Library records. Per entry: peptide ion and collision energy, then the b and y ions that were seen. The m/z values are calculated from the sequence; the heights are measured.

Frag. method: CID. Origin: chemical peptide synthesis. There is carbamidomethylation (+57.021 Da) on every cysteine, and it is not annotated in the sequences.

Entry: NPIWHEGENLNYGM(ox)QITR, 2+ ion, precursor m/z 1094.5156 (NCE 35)
<peaks>
325.19 0.07 = b3
389.25 0.02 = y3
511.27 0.12 = b4
517.31 0.06 = y4
539.24 0.02 = b9 2+
556.28 0.01 = y9 2+
595.78 0.01 = b10 2+
613.30 0.02 = y10 2+
648.33 0.21 = b5
664.34 0.10 = y5
706.34 0.01 = y12 2+
721.37 0.22 = y6
770.86 0.04 = y13 2+
777.37 0.30 = b6
834.39 0.12 = b7
839.39 0.28 = y14 2+
884.43 0.27 = y7
900.39 0.52 = b15 2+
932.43 1.00 = y15 2+
956.94 0.09 = b16 2+
963.43 0.23 = b8
988.97 0.48 = y16 2+
998.47 0.38 = y8
1007.46 0.03 = b17 2+
1037.49 0.53 = y17 2+
1077.47 0.57 = b9
1111.56 0.13 = y9
1190.56 0.29 = b10
1225.60 0.27 = y10
1304.60 0.18 = b11
1354.64 0.07 = y11
1411.66 0.72 = y12
1467.67 0.24 = b12
1524.69 0.06 = b13
1540.71 0.50 = y13
1671.72 0.01 = b14
1677.76 0.61 = y14
1799.78 0.15 = b15
1863.84 0.31 = y15
1912.86 0.06 = b16
</peaks>

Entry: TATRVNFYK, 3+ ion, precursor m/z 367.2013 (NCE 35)
<peaks>
147.11 0.01 = y1
173.09 0.09 = b2
215.62 0.01 = b4 2+
229.13 0.01 = y3 2+
265.16 0.01 = b5 2+
274.14 0.01 = b3
286.15 0.01 = y4 2+
310.18 0.01 = y2
322.18 0.01 = b6 2+
335.68 0.01 = y5 2+
395.71 0.01 = b7 2+
413.73 0.01 = y6 2+
430.24 0.01 = b4
457.24 0.02 = y3
464.26 1.00 = y7 2+
477.25 0.01 = b8 2+
499.77 0.18 = y8 2+
529.31 0.01 = b5
571.29 0.01 = y4
643.35 0.01 = b6
670.36 0.01 = y5
790.42 0.01 = b7
826.46 0.01 = y6
</peaks>

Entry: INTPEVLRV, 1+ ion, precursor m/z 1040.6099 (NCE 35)
<peaks>
329.18 0.02 = b3
387.27 0.20 = y3
426.23 0.01 = b4
486.34 0.55 = y4
555.28 0.04 = b5
615.38 0.01 = y5
654.35 0.13 = b6
712.44 0.46 = y6
767.43 0.10 = b7
813.48 0.20 = y7
923.53 1.00 = b8
927.53 0.05 = y8
</peaks>

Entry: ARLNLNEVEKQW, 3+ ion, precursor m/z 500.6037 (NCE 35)
<peaks>
171.12 0.06 = b3 2+
205.10 0.35 = y1
228.14 0.06 = b4 2+
228.15 0.06 = b2
231.13 0.14 = y3 2+
333.16 0.24 = y2
341.23 0.20 = b3
341.70 0.20 = b6 2+
345.18 0.17 = y5 2+
406.22 0.46 = b7 2+
455.27 0.16 = b4
455.76 0.62 = b8 2+
461.25 1.00 = y3
520.28 0.42 = b9 2+
523.27 0.03 = y8 2+
568.36 0.09 = b5
580.29 0.05 = y9 2+
584.33 0.13 = b10 2+
590.29 0.51 = y4
648.36 0.76 = b11 2+
682.40 0.08 = b6
689.36 0.23 = y5
714.88 0.02 = y11 2+
811.44 0.15 = b7
818.40 0.05 = y6
910.51 0.01 = b8
1039.55 0.01 = b9
1167.65 0.04 = b10
</peaks>

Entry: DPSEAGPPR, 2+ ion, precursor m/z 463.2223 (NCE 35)
<peaks>
175.12 0.02 = y1
213.09 0.13 = b2
249.15 0.01 = y5 2+
272.17 0.03 = y2
300.12 0.11 = b3
357.18 0.12 = y7 2+
369.22 0.51 = y3
405.71 0.22 = y8 2+
426.25 0.98 = y4
429.16 0.31 = b4
497.28 1.00 = y5
500.20 0.54 = b5
557.22 0.35 = b6
626.33 0.23 = y6
654.27 0.01 = b7
713.36 0.23 = y7
751.33 0.01 = b8
810.41 0.01 = y8
</peaks>

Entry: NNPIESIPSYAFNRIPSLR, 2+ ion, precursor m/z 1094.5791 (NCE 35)
<peaks>
326.15 0.01 = b3
375.24 0.01 = y3
439.23 0.02 = b4
472.29 0.17 = y4
568.27 0.04 = b5
585.37 0.10 = y5
618.85 0.01 = y10 2+
655.30 0.02 = b6
662.36 0.01 = y11 2+
710.89 0.20 = y12 2+
741.47 0.03 = y6
767.43 0.09 = y13 2+
768.39 0.03 = b7
802.40 0.09 = b14 2+
810.95 1.00 = y14 2+
855.52 0.02 = y7
858.94 0.01 = b15 2+
865.44 0.02 = b8
875.47 0.05 = y15 2+
932.01 0.01 = y16 2+
950.98 0.03 = b17 2+
980.54 0.55 = y17 2+
1002.58 0.02 = y8
1007.52 0.04 = b18 2+
1037.56 0.15 = y18 2+
1073.62 0.13 = y9
1115.54 0.01 = b10
1186.57 0.01 = b11
1236.68 0.02 = y10
1323.72 0.02 = y11
1333.64 0.02 = b12
1420.77 0.21 = y12
1447.69 0.04 = b13
1533.85 0.02 = y13
1603.79 0.19 = b14
1620.89 0.02 = y14
1716.87 0.16 = b15
1749.93 0.01 = y15
1813.92 0.01 = b16
1863.01 0.01 = y16
1900.96 0.02 = b17
1960.07 0.01 = y17
</peaks>

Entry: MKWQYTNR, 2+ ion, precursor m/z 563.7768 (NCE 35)
<peaks>
175.12 0.01 = y1
260.14 0.15 = b2
277.14 0.01 = y4 2+
287.64 0.01 = b4 2+
289.16 0.02 = y2
341.17 0.01 = y5 2+
390.21 0.08 = y3
434.21 0.02 = y6 2+
446.22 0.15 = b3
498.26 0.17 = y7 2+
553.27 0.18 = y4
574.28 0.01 = b4
681.33 0.29 = y5
737.34 0.03 = b5
838.39 0.01 = b6
867.41 1.00 = y6
952.43 0.01 = b7
995.51 0.03 = y7
</peaks>

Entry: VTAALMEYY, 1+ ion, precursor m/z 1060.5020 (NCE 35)
<peaks>
343.20 0.01 = b4
345.14 0.02 = y2
456.28 0.05 = b5
474.19 0.02 = y3
587.32 0.14 = b6
605.23 0.06 = y4
716.36 0.36 = b7
718.31 0.05 = y5
789.35 0.03 = y6
860.39 0.07 = y7
879.43 1.00 = b8
961.43 0.01 = y8
</peaks>

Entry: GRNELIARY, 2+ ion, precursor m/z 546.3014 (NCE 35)
<peaks>
182.08 0.05 = y1
214.13 0.12 = b2
229.11 0.03 = b4 2+
285.65 0.01 = b5 2+
318.20 0.01 = y5 2+
328.17 0.11 = b3
338.18 0.10 = y2
342.20 0.02 = b6 2+
409.22 0.34 = y3
439.74 0.02 = y7 2+
455.76 1.00 = b8 2+
457.22 0.46 = b4
517.79 0.08 = y8 2+
522.30 0.37 = y4
570.30 0.25 = b5
635.39 0.66 = y5
683.38 0.55 = b6
754.42 0.43 = b7
764.43 0.20 = y6
878.47 0.44 = y7
910.52 0.01 = b8
1034.57 0.01 = y8
</peaks>